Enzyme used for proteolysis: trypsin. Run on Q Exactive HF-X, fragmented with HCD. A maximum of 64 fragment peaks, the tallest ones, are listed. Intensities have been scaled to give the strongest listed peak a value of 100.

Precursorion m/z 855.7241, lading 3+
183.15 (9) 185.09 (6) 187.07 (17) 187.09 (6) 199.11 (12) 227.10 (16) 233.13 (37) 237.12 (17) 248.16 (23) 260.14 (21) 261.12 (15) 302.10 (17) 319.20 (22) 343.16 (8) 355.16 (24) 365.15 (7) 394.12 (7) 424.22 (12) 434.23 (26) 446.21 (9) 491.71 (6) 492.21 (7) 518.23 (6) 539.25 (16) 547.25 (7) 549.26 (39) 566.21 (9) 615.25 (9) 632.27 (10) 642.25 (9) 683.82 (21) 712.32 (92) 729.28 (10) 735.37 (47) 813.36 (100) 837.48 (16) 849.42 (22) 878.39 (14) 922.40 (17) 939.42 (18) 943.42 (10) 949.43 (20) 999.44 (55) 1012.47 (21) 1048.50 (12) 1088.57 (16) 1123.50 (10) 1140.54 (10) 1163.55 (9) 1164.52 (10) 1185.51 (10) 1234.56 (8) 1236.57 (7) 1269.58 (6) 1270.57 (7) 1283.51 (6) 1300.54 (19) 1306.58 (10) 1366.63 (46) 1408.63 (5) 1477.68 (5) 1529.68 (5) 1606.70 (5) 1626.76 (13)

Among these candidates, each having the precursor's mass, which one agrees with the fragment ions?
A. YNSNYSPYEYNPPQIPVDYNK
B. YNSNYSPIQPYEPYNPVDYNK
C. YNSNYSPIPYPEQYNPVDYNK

YNSNYSPIPYPEQYNPVDYNK, labeled C. Ion matches (b and y): 6 for A, 11 for B and 15 for C.

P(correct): 99%
Identified fragments: y4-H2O^2+ (261.12), internal PEQ (355.16), b3 (365.15), y3 (424.22), internal VDYN (492.21), internal YPEQ (518.23), y4 (539.25), internal PEQYN (632.27), b5 (642.25), y11^2+ (683.82), b6 (729.28), y6 (735.37), y7 (849.42), b8-NH3 (922.40), b8 (939.42), y8 (1012.47), y9-NH3 (1123.50), y9 (1140.54), y10 (1269.58), y11 (1366.63), y12 (1529.68), y13 (1626.76)